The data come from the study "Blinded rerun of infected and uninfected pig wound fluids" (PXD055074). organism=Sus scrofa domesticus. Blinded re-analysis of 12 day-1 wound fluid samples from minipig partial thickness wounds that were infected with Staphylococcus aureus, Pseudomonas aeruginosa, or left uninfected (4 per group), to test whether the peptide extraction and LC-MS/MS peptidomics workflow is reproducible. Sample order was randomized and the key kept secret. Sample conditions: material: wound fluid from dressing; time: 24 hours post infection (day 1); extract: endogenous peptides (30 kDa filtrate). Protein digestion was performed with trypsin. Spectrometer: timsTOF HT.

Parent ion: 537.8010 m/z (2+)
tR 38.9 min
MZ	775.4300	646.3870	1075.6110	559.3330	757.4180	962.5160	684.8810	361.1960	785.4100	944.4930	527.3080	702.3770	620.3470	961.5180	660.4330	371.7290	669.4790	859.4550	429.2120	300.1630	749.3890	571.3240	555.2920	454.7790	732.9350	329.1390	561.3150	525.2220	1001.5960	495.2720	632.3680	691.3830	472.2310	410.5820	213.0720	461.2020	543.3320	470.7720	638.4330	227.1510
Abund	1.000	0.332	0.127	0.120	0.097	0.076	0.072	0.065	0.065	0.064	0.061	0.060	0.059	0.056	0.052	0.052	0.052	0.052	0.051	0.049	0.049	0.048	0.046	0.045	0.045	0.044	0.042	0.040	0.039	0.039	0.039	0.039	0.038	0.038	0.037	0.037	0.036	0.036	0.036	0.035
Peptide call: LWESASLLR (weak, 60%); else anything else (weak, 40%)
Precursor neutral mass: 1073.587 Da
Peak labels:
y6+ 646.3870
y7+ 775.4300
y8+ 961.5180
b3+ 429.2120
y7-H2O+ 757.4180
y8-NH3+ 944.4930